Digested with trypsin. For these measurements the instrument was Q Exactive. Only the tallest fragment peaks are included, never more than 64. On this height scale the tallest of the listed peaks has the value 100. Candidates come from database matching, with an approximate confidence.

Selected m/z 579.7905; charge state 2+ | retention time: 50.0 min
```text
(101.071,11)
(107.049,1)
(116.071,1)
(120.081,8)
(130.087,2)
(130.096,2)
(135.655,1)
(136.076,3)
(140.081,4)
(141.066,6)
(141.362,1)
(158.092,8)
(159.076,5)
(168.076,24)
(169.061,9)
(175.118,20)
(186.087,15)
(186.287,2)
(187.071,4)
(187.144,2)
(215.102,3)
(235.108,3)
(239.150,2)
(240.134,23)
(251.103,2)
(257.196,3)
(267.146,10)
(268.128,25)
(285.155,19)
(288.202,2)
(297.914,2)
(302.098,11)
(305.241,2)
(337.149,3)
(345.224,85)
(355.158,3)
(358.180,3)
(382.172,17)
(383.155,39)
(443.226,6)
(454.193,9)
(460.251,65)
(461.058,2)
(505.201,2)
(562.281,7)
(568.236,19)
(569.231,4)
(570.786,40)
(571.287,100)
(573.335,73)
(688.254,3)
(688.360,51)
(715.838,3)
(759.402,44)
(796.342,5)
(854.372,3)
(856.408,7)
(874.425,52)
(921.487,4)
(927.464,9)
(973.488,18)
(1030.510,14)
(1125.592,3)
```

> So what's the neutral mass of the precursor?
From (m/z − 1.00728) × 2 we get 1157.566 Da.

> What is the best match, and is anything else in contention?
QGVDADIN(+0.98)GLR
Confidence: 99%

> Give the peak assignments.
y1 175.118 | y2 288.202 | y3 345.224 | y4 460.251 | y5 573.335 | y6 688.360 | y7 759.402 | y8 874.425 | y9 973.488 | y10 1030.510 | b2 186.087 | b3 285.155 | y4-NH3 443.226 | y8-H2O 856.408 | b2-H2O 168.076 | b2-NH3 169.061 | b3-H2O 267.146 | b3-NH3 268.128 | b4-H2O 382.172 | b4-NH3 383.155 | b5-NH3 454.193 | b6-H2O 568.236 | b8-H2O 796.342 | a1 101.071 | a2 158.092 | precursor-H2O^2 570.786 | internal-DA-CO 159.076 | internal-DA 187.071 | internal-VD 215.102 | internal-DAD 302.098

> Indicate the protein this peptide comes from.
Keratin, type I cytoskeletal 9 (KRT9, P35527, Homo sapiens), residues 251 to 261.